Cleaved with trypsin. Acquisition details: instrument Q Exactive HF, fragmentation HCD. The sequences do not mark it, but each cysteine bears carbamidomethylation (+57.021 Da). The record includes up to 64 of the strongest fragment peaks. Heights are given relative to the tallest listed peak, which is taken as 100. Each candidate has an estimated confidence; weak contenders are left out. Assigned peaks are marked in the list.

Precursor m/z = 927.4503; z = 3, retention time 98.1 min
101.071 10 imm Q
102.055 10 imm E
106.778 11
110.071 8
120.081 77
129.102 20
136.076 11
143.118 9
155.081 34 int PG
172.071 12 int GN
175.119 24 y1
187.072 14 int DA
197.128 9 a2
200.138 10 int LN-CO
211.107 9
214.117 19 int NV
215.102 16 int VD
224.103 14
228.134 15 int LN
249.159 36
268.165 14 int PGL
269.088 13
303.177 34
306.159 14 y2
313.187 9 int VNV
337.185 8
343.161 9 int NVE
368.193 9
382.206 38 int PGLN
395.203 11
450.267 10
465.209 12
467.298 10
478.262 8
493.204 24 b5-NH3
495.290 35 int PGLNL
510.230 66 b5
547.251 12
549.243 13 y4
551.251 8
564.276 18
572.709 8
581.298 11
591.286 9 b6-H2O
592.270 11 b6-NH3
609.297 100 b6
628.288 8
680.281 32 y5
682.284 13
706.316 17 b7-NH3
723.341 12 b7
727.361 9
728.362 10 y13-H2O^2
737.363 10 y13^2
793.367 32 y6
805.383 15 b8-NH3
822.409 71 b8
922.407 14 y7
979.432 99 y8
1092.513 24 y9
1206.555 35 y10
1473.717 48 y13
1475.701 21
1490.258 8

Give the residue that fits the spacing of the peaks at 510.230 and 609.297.
Between the peaks lies a gap of 99.067, matching valine (V), for which the residue mass is 99.068.

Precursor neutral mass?
It comes to 2779.329 Da, via (m/z − 1.00728) × 3.

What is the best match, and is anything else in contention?
[-17.0265]-QLGNNVNVEVDAAPGLNLGEIMNEMR
Probability: 99%
Could also be: n/a